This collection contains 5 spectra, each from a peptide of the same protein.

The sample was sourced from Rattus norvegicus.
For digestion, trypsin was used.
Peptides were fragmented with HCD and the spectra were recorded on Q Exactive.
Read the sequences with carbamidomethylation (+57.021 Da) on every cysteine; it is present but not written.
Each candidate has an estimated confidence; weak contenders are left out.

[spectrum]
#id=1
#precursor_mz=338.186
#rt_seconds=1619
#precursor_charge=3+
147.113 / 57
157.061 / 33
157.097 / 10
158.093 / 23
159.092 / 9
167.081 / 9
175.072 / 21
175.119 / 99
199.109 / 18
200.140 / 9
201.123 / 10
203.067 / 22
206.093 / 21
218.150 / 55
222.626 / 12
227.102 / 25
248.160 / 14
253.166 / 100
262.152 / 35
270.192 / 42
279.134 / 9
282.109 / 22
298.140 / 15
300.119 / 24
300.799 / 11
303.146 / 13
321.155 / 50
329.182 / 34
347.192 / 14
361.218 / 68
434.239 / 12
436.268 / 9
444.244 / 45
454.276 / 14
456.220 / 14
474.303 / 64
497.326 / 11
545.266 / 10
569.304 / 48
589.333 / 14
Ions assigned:
147.113: y1
175.072: SD-CO internal
175.119: b3-H2O++
199.109: PE-CO internal
200.140: y2-H2O
201.123: y2-NH3
203.067: SD internal
218.150: y2
222.626: y4++
227.102: PE internal
253.166: b2-NH3
270.192: b2
282.109: PSD-H2O internal
298.140: PEA internal
300.119: PSD internal
329.182: y3-H2O
347.192: y3
436.268: b4-H2O
444.244: y4
454.276: b4
456.220: RPSD internal
569.304: b5
Candidate peptides:
#1 LRPSDPEAK	99%

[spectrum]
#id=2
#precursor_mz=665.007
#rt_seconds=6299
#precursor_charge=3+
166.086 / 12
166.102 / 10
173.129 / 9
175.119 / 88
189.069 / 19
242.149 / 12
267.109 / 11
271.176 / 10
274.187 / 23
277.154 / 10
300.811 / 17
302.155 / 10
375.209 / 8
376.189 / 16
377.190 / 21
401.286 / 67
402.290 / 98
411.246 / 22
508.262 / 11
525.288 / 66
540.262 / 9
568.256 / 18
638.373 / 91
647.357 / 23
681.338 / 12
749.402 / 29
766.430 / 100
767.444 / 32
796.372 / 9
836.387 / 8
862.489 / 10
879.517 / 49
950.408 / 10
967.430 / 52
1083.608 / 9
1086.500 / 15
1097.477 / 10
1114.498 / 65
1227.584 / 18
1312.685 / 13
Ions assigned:
175.119: y1
189.069: b2
242.149: LQ internal
267.109: EH internal
274.187: y2
302.155: b3
375.209: y6-NH3++
411.246: y3
508.262: y4-NH3
525.288: y4
540.262: a5
568.256: b5
638.373: y5
681.338: b6
749.402: y6-NH3
766.430: y6
796.372: b7
862.489: y7-NH3
879.517: y7
950.408: b9-NH3
967.430: b9
1083.608: y9
1086.500: a10
1097.477: b10-NH3
1114.498: b10
1227.584: b11
1312.685: y11
Candidate peptides:
#1 MGLEHIDNGFLQLNHVR	99%

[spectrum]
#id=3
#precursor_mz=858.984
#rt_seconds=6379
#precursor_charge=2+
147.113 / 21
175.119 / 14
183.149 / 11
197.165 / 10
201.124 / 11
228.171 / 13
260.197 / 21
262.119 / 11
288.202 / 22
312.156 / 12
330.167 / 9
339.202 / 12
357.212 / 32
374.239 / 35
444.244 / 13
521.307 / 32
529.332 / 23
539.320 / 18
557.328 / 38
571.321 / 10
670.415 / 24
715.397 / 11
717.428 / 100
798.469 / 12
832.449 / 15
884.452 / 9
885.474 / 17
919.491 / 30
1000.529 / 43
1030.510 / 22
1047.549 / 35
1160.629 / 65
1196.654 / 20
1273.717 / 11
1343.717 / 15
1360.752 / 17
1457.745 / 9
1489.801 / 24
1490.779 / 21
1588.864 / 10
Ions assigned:
147.113: y1
201.124: SI internal
228.171: b2
260.197: y2
262.119: FN internal
312.156: DPV internal
330.167: ESI internal
339.202: b3-H2O
357.212: b3
374.239: y3
444.244: b4
521.307: y4
529.332: a5
539.320: b5-H2O
557.328: b5
571.321: PVFNL internal
670.415: b6
717.428: y6
798.469: b7
832.449: y7
919.491: y8
1000.529: b9
1030.510: y9-NH3
1047.549: y9
1160.629: y10
1196.654: b11
1273.717: y11
1343.717: b12
1360.752: y12
1457.745: b13
1489.801: y13
1588.864: y14
Candidate peptides:
#1 KVESIIQSDPVFNLK	99%

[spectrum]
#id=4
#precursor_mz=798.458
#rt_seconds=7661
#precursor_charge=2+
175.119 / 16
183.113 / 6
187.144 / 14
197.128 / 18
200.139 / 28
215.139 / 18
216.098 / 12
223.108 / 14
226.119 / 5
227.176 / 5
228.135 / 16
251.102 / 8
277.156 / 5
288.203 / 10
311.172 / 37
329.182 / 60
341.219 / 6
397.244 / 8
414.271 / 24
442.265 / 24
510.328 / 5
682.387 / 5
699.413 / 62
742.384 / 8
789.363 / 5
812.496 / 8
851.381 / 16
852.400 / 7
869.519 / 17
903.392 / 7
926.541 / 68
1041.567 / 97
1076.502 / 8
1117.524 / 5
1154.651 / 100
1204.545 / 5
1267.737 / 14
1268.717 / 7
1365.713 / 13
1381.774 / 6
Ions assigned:
175.119: y1
187.144: a2
197.128: b2-H2O
200.139: NI-CO internal
215.139: b2
216.098: TN internal
227.176: IL internal
228.135: NI internal
288.203: y2
311.172: b3-H2O
329.182: b3
341.219: NIL internal
414.271: a4
442.265: b4
682.387: y6-NH3
699.413: y6
812.496: y7
869.519: y8
926.541: y9
1041.567: y10
1154.651: y11
1267.737: y12
1381.774: y13
Candidate peptides:
#1 LTNILDGGLPNTVLR	99%

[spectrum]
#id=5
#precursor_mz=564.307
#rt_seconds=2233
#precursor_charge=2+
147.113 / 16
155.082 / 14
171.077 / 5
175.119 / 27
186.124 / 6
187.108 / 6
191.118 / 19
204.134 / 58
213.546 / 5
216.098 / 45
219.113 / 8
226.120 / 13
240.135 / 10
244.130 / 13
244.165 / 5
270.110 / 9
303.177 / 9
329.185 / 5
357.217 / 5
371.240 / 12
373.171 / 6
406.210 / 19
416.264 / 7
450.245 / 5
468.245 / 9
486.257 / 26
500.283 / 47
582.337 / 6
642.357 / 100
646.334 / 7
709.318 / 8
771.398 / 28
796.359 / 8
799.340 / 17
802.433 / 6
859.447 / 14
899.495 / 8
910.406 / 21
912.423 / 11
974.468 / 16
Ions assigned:
175.119: y1
303.177: y2
357.217: b3
373.171: DKE internal
416.264: y3
450.245: y7++
468.245: b4-H2O
486.257: b4
642.357: y5
771.398: y6
899.495: y7
Candidate peptides:
#1 LDKEPEIQR	99%

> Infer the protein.
Peroxisomal acyl-coenzyme A oxidase 2 (Acox2, P97562).

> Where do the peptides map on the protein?
LTNILDGGLPNTVLR (36-50), KVESIIQSDPVFNLK (52-66), MGLEHIDNGFLQLNHVR (245-261), LRPSDPEAK (328-336), LDKEPEIQR (562-570).

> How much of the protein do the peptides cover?
65 of 681 residues covered (10%).